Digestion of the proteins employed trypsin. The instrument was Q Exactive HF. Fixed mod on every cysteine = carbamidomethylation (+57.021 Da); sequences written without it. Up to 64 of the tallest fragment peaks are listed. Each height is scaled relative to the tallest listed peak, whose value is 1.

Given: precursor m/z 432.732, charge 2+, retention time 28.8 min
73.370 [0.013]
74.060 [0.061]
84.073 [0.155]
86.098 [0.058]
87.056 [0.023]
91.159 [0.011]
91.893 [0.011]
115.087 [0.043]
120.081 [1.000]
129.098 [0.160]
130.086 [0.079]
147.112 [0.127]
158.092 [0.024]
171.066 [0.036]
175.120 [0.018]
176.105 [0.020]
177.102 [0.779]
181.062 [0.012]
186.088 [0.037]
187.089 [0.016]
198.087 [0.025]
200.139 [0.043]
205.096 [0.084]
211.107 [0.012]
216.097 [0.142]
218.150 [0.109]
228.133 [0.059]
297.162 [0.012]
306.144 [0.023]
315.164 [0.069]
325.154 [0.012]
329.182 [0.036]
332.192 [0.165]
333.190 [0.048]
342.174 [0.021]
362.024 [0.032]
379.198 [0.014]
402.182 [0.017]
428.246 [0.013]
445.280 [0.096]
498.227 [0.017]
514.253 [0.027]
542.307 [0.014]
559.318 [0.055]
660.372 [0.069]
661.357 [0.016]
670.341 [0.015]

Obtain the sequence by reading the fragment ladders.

The precursor at m/z 432.732, charge 2+, has a neutral mass of 863.449 Da.

Reading from the C-terminal end, the y series starts at water plus a proton (19.018):
y1 147.112: +128.094 = K
y2 218.150: +71.038 = A
y3 332.192: +114.042 = N
y4 445.280: +113.088 = L/I
y5 559.318: +114.038 = N
y6 660.372: +101.054 = T
Final y -> MH+: 204.08 = possibly F + G

b fragments, read from the N-terminus, starting with one proton (1.007):
b2 205.096: +204.089 = possibly F + G
b3 306.144: +101.048 = T

The steps fix <204.089>TNLNAK, where a mass stands for residues that they leave open. L stands for leucine or isoleucine, which have the same mass.

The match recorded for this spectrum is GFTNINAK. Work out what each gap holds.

Gap 204.089 -> GF (204.090)
The whole peptide comes to 863.450 Da, against 863.449 measured.

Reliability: very high, 99%
Annotated peaks: 147.112 [y1] | 218.150 [y2] | 332.192 [y3] | 445.280 [y4] | 559.318 [y5] | 660.372 [y6] | 205.096 [b2] | 306.144 [b3] | 130.086 [y1-NH3] | 200.139 [y2-H2O] | 315.164 [y3-NH3] | 428.246 [y4-NH3] | 187.089 [b2-H2O] | 402.182 [b4-H2O] | 177.102 [a2] | 158.092 [internal-NA-CO] | 186.088 [internal-NA] | 198.087 [internal-TN-H2O] | 216.097 [internal-TN] | 228.133 [internal-NI] | 329.182 [internal-TNI] | 342.174 [internal-NIN] | 74.060 [imm. T] | 86.098 [imm. L/I] | 87.056 [imm. N] | 120.081 [imm. F]